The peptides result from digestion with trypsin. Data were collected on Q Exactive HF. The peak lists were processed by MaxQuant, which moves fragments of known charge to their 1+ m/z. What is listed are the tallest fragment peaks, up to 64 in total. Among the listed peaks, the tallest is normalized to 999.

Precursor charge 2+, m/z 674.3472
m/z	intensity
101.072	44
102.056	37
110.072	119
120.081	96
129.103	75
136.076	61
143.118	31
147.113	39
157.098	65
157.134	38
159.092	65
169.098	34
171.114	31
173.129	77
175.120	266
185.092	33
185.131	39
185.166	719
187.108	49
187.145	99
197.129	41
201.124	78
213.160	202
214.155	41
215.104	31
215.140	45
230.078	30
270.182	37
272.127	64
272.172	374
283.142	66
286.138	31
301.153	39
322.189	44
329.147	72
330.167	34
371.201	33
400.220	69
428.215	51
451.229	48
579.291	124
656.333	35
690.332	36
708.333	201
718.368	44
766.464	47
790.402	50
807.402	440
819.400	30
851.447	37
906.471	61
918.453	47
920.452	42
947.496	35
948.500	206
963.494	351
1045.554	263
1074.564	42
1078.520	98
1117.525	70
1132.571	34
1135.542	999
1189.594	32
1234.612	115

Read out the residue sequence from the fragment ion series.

Converting the precursor at m/z 674.3472 (2+) to neutral mass gives 1346.680 Da.

In the y series, reading runs from the C-terminus and begins at water plus a proton (19.018):
y1 175.120: +156.102 = R
y3 451.229: +276.109 = possibly E + F (order not shown)
y4 579.291: +128.062 = Q
y5 708.333: +129.042 = E
y6 807.402: +99.069 = V
y7 906.471: +99.069 = V
y8 963.494: +57.023 = G
y9 1078.520: +115.026 = D
y10 1135.542: +57.022 = G
y11 1234.612: +99.070 = V
Between the last y ion and the whole peptide (MH+): 113.08 = L/I

b ions in order from the N-terminus, measured from a proton (1.007):
b2 213.160: +212.153 = possibly L/I + V (order not shown)
b3 270.182: +57.022 = G

The steps fix LVGDGVVEQ[276.109 Da]R, where a mass stands for residues that they leave open. Any L could be I.

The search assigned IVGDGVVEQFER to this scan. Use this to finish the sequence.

- FE: calculated 276.111, observed 276.109
Peptide mass: 1346.683 Da (calculated).

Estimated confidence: 99%
Fragment matches: 101.072 Imm-Q, 102.056 Imm-E, 120.081 Imm-F, 129.103 int(VG-CO), 157.098 int(VG), 175.120 y1, 185.166 a2, 213.160 b2, 230.078 int(GDG), 270.182 b3, 272.127 int(VGD), 329.147 int(VGDG), 451.229 y3, 579.291 y4, 708.333 y5, 807.402 y6, 906.471 y7, 963.494 y8, 1078.520 y9, 1117.525 y10-H2O, 1135.542 y10, 1234.612 y11